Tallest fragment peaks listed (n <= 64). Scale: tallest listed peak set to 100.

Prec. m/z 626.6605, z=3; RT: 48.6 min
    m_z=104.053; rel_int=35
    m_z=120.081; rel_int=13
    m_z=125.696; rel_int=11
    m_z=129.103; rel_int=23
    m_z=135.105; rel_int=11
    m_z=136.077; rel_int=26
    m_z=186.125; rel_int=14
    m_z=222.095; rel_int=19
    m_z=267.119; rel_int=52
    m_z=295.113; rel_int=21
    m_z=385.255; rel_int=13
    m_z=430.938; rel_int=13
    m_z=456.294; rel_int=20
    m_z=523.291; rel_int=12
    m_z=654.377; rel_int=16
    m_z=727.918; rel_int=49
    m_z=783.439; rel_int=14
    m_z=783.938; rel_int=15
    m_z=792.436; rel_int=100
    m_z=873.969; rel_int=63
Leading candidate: MYEFIDKLFNVALPR with a sodium ion in place of a proton (+21.982 Da) (unlocalised)
Reliability: 0.40
Also possible: -
Measured neutral mass: 1876.960 Da
Peak annotations: 792.436 (y13²⁺) | 873.969 (y14²⁺) | 267.119 (a2) | 727.918 (y12²⁺) | 104.053 (Imm-M) | 136.077 (Imm-Y) | 295.113 (b2) | 456.294 (y4) | 654.377 (y11²⁺) | 783.938 (y13-NH3²⁺) | 783.439 (y13-H2O²⁺) | 120.081 (Imm-F) | 385.255 (y3)

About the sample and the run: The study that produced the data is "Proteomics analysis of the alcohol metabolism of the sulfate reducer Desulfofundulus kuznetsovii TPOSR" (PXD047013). This sample is of Desulfofundulus sp. TPOSR origin. Recorded for this sample: strain: TPOSR (DSM 110707); genome: GCF_011393055.1; material: cells; treatment: lactate (20 mM) as electron donor; time: mid-exponential phase. Proteolysis was carried out with trypsin. Which instrument and fragmentation? Orbitrap Exploris 480 and HCD.